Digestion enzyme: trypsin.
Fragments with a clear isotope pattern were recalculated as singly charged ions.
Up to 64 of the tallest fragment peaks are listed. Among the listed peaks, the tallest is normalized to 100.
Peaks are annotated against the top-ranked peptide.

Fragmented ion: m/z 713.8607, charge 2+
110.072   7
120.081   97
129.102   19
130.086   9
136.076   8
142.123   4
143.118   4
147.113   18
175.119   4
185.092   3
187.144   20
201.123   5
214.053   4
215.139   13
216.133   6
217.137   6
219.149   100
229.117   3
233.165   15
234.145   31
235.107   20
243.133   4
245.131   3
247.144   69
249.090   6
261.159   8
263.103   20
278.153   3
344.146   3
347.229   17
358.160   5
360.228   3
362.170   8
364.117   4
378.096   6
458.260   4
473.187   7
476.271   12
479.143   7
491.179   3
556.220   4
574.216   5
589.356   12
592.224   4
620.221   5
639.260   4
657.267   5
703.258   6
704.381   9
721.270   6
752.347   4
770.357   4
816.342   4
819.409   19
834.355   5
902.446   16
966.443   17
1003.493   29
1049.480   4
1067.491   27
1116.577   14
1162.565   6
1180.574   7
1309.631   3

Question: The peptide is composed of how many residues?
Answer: Residues: 12.

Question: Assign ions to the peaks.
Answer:
- y1+, 147.113
- y2+, 234.145
- y3+, 347.229
- y4+, 476.271
- y5+, 589.356
- y6+, 704.381
- y7+, 819.409
- y8+, 966.443
- y9+, 1067.491
- y10+, 1180.574
- b2+, 247.144
- b3+, 360.228
- y1-H2O+, 129.102
- y1-NH3+, 130.086
- y2-H2O+, 216.133
- y4-H2O+, 458.260
- y8-CH4SO+, 902.446
- y9-CH4SO+, 1003.493
- y9-H2O+, 1049.480
- y10-CH4SO+, 1116.577
- y10-H2O+, 1162.565
- y11-H2O+, 1309.631
- a2+, 219.149
- int(LT-CO), 187.144
- int(IS), 201.123
- int(LT), 215.139
- int(DL), 229.117
- int(FL-CO), 233.165
- int(LE), 243.133
- int(TM[+15.9949]), 249.090
- int(FL), 261.159
- int(DDL), 344.146
- int(DLE), 358.160
- int(TM[+15.9949]D), 364.117
- int(M[+15.9949]DD), 378.096
- int(DDLE), 473.187
- int(TM[+15.9949]DD), 479.143
- int(M[+15.9949]DDL), 491.179
- imm(F), 120.081

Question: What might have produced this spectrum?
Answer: VFLTM[+15.9949]DDLEISK
ID confidence: 99%

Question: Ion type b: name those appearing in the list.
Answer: b2 and b3.